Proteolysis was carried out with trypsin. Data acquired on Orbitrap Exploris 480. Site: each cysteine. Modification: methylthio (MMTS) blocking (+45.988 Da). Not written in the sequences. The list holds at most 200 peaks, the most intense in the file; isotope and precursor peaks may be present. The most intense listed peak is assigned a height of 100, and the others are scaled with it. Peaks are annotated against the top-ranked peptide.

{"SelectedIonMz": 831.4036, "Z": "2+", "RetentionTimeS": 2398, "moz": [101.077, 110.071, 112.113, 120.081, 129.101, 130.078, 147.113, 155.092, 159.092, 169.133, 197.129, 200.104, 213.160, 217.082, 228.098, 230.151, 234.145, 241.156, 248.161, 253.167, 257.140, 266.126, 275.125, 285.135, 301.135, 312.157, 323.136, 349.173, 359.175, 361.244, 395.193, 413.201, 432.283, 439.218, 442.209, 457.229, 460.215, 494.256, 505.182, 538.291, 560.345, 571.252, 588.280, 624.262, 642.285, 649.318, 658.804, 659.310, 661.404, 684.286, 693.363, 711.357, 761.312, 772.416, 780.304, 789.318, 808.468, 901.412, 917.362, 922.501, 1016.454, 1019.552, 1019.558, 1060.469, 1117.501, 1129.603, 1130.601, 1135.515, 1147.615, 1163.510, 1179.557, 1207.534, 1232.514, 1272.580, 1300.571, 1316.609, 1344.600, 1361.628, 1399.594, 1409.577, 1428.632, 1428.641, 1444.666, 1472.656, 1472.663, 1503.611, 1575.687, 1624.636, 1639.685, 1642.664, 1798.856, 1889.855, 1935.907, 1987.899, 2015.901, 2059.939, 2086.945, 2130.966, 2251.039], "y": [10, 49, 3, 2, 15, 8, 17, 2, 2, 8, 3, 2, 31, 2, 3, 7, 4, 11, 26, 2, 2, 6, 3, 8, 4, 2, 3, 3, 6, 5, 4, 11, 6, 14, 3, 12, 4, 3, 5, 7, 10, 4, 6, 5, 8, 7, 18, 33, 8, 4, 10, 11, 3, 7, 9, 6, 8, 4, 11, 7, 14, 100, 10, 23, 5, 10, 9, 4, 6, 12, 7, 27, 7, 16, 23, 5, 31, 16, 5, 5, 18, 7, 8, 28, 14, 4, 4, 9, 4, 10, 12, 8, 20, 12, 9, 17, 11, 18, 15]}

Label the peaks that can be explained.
{"147.113": "y_1", "248.161": "y_2", "361.244": "y_3", "432.283": "y_4", "560.345": "y_6", "808.468": "y_8", "922.501": "y_9", "1019.552": "y_10", "1147.615": "y_11", "129.101": "y_1-H2O", "230.151": "y_2-H2O", "1129.603": "y_11-H2O", "642.285": "b_12-H2O(2+)", "200.104": "internal-GAA", "588.280": "internal-PNFTGA", "110.071": "H immonium", "120.081": "F immonium", "1130.601": "y_11-H2O M+1"}

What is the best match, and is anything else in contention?
- DDFHQPNFTGAAITK - 99%

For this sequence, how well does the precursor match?
From the calculated m/z, 831.3995, an error of +4.9 ppm follows.

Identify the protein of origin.
Phospholipase D alpha 1 (PLDALPHA1, Q38882), residues 384 to 398; the same sequence is also encoded elsewhere (other genes: 5).

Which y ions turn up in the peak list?
y1, y2, y3, y4, y6, y8, y9, y10 and y11.

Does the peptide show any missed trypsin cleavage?
None.